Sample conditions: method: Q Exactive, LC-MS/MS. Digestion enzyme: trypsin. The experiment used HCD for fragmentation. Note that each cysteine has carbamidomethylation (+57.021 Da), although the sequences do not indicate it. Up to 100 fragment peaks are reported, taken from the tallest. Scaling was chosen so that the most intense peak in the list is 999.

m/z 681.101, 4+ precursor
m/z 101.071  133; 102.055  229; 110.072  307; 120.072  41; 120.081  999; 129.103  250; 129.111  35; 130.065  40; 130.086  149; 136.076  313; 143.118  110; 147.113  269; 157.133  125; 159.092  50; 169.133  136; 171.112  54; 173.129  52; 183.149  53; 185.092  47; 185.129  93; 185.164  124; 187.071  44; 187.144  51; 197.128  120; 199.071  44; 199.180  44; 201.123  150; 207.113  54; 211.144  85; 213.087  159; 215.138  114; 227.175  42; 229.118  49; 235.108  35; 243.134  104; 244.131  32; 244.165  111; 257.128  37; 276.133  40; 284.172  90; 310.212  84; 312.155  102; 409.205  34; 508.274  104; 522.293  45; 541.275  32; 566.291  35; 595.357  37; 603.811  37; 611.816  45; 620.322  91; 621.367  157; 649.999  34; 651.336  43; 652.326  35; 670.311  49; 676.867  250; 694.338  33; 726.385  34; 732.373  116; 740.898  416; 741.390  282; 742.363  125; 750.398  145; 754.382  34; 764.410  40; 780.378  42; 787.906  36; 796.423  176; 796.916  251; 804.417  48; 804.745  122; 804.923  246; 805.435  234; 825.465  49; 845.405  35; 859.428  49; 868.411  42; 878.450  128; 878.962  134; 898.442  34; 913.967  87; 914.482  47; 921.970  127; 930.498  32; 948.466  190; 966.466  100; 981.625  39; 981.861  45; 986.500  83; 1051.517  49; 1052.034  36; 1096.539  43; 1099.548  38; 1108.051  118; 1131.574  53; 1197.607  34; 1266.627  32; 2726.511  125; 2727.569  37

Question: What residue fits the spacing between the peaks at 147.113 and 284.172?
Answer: They sit 137.059 apart, and that matches histidine (H) (residue mass 137.059).

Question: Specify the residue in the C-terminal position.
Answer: Lysine, i.e. K.

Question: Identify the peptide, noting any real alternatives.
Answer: VPDPVLEESFQQLQRTLAEEQHK
Estimated confidence: secure, 98%

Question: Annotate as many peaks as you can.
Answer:
101.071 Imm-Q
102.055 Imm-E
110.072 Imm-H
120.081 Imm-F
129.103 y1-H2O
130.086 y1-NH3
147.113 y1
157.133 int LA-CO
169.133 a2
185.092 int PD-CO
185.129 int LA
187.144 int TL-CO
197.128 b2
207.113 int SF-CO
213.087 int PD
215.138 int TL
235.108 int SF
243.134 int LE
276.133 int FQ
284.172 y2
310.212 int PVL
312.155 b3
409.205 b4
508.274 b5
522.293 int PDPVL
541.275 y4
611.816 y10-NH3 2+
620.322 y10 2+
621.367 b6
651.336 int PDPVLE
670.311 y5
676.867 y11 2+
732.373 y12-NH3 2+
740.898 y12 2+
750.398 b7
796.423 y13-NH3 2+
804.923 y13 2+
878.450 y14 2+
921.970 y15 2+
948.466 b9-H2O
966.466 b9
986.500 y16 2+

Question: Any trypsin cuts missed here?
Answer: Missed after R15; count 1.

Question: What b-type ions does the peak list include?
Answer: b2, b3, b4, b5, b6, b7 and b9.

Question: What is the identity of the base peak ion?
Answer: m/z 120.081 is Imm-F: the immonium ion of phenylalanine.

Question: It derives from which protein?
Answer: Periplakin (PPL, O60437), residues 941 to 963.